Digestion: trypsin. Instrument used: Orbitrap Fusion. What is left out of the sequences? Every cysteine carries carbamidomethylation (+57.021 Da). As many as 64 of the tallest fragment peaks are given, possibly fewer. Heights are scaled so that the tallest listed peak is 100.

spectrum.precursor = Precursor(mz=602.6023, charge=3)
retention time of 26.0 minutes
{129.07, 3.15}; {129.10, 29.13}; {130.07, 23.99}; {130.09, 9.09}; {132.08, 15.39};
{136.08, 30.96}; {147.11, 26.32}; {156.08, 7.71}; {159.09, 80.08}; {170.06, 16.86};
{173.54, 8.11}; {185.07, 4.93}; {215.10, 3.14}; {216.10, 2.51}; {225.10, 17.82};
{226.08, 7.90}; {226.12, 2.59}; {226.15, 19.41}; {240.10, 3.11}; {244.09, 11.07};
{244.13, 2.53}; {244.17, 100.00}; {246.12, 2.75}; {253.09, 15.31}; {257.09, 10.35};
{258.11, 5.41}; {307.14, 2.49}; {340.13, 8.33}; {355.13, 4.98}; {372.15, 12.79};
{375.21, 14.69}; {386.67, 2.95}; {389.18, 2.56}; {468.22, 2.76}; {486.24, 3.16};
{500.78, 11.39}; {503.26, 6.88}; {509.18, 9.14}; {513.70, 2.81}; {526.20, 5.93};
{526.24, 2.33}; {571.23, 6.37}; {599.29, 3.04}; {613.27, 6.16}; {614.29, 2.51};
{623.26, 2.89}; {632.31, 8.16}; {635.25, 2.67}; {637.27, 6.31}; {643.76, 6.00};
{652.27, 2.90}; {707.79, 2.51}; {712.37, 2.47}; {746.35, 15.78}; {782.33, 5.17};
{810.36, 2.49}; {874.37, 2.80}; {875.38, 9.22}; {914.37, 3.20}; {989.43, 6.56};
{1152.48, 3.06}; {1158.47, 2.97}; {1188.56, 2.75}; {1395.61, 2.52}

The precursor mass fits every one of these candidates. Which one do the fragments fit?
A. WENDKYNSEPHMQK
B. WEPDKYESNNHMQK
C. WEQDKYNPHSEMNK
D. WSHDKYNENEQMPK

Answer: D (WSHDKYNENEQMPK). The matched b and y ions number 2 for A, 2 for B, 2 for C and 13 for D.

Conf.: 99%
Interpreted peaks:
147.11: y1
244.17: y2
375.21: y3
503.26: y4
632.31: y5
746.35: y6
875.38: y7
989.43: y8
1152.48: y9
1395.61: y11
810.36: y13++
526.20: b4
652.27: b10++
129.10: y1-H2O
130.09: y1-NH3
226.15: y2-H2O
486.24: y4-NH3
614.29: y5-H2O
637.27: b5-NH3
914.37: b7-NH3
643.76: b10-NH3++
707.79: b11-NH3++
246.12: a2
216.10: internal NE-CO
225.10: internal SH
226.08: internal NE-H2O
240.10: internal EQ-H2O
244.09: internal NE
244.13: internal DK
253.09: internal HD
258.11: internal EQ
340.13: internal SHD
372.15: internal NEQ
468.22: internal SHDK
136.08: Imm-Y
159.09: Imm-W